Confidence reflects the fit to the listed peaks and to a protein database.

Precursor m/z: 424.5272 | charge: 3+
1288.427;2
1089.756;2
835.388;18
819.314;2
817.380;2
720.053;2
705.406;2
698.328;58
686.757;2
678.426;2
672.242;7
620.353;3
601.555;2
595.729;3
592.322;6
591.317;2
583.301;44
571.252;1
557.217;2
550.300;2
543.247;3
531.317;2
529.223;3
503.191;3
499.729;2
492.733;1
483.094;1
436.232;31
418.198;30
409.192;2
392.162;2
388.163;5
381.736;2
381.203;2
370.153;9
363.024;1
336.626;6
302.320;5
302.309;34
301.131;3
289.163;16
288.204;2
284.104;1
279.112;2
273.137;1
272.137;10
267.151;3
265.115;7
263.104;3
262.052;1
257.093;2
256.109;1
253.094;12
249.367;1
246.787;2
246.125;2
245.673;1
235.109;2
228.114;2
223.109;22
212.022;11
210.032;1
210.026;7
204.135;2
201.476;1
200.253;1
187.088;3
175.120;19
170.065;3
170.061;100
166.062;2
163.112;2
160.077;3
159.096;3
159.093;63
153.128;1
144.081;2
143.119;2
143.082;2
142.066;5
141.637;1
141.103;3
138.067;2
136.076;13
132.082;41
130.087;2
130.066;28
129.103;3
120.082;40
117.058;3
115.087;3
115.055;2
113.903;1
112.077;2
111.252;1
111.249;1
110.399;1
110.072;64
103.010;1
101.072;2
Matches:
#1 WSYHDFFNR, probability 99%
Chemical formula: C61H74N16O15
Calculated monoisotopic mass: 1270.5520 Da
Explained intensity: 54%
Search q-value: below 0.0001
Organism: Bos taurus
Observed mass: 1270.560 Da
Ion assignments: {"immonium H": 110.072, "immonium F": 120.082, "immonium Y": 136.076, "immonium W": 159.093, "y1": 175.120, "int. DF-CO": 235.109, "a2": 246.125, "int. HD": 253.094, "b2-H2O": 256.109, "int. DF": 263.104, "y2-NH3": 272.137, "int. YH-CO": 273.137, "y2": 289.163, "int. YH": 301.131, "int. SYH-H2O": 370.153, "int. SYH": 388.163, "a3": 409.192, "y6++": 418.198, "y3": 436.232, "y7++": 499.729, "int. SYHD": 503.191, "y8++": 543.247, "y4": 583.301, "y5": 698.328, "y6-H2O": 817.380, "y6": 835.388}

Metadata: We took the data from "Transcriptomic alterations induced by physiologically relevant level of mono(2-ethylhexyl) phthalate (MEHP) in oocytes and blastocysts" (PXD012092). The sample derives from Bos taurus. Sample details: material: in vitro matured oocytes (pool of 200). Proteins were digested with trypsin. Acquisition was done on Q Exactive.